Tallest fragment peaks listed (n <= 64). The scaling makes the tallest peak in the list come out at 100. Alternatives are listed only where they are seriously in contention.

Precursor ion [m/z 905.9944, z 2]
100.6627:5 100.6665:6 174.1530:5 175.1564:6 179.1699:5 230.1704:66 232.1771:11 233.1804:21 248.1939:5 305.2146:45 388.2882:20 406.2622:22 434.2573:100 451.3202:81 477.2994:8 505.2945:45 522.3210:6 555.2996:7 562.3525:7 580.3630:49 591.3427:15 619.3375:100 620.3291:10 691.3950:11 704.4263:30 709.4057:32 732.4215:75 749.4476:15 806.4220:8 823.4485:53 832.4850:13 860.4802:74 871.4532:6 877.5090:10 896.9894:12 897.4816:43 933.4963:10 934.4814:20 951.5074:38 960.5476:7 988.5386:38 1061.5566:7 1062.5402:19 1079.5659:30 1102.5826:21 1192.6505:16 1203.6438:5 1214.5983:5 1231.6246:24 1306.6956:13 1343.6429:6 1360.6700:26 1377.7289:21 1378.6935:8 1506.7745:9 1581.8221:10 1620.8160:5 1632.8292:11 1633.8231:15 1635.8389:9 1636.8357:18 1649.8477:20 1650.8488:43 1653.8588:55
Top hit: [+304.2071]-EANLQQNEEK[+304.2071] (confidence 99%)
PTMs: a TMTpro tag on the N-terminus and a TMTpro tag on K10
Molecular formula: C64[13C]14H129N17[15N]4O27
Theoretical neutral mass: 1809.9718 Da
Error: +1.4 ppm
Explained intensity: 73%
Bonds covered: 9 of 9
Species: Homo sapiens
Neutral mass: 1809.974 Da
Assignments:
100.6627 5 none
100.6665 6 none
174.1530 5 none
175.1564 6 none
179.1699 5 none
230.1704 66 none
232.1771 11 none
233.1804 21 none
248.1939 5 none
305.2146 45 tag ion
388.2882 20 none
406.2622 22 a1
434.2573 100 b1
451.3202 81 y1
477.2994 8 a2
505.2945 45 b2
522.3210 6 none
555.2996 7 none
562.3525 7 y2-H2O
580.3630 49 y2
591.3427 15 a3
619.3375 100 b3
620.3291 10 none
691.3950 11 y3-H2O
704.4263 30 a4
709.4057 32 y3
732.4215 75 b4
749.4476 15 none
806.4220 8 y4-NH3
823.4485 53 y4
832.4850 13 a5
860.4802 74 b5
871.4532 6 none
877.5090 10 none
896.9894 12 prec-H2O²⁺
897.4816 43 prec-NH3²⁺
933.4963 10 y5-H2O
934.4814 20 y5-NH3
951.5074 38 y5
960.5476 7 a6
988.5386 38 b6
1061.5566 7 y6-H2O
1062.5402 19 y6-NH3
1079.5659 30 y6
1102.5826 21 b7
1192.6505 16 y7
1203.6438 5 none
1214.5983 5 b8-NH3
1231.6246 24 b8
1306.6956 13 y8
1343.6429 6 b9-NH3
1360.6700 26 b9
1377.7289 21 y9
1378.6935 8 none
1506.7745 9 none
1581.8221 10 none
1620.8160 5 none
1632.8292 11 none
1633.8231 15 none
1635.8389 9 none
1636.8357 18 none
1649.8477 20 none
1650.8488 43 none
1653.8588 55 none

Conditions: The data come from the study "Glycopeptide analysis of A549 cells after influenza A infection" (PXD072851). Sample conditions: organism: Homo sapiens; influenza A virus; strain: A549; material: cells; fraction: F13. The proteins underwent trypsin digestion. Fragmentation was carried out by HCD.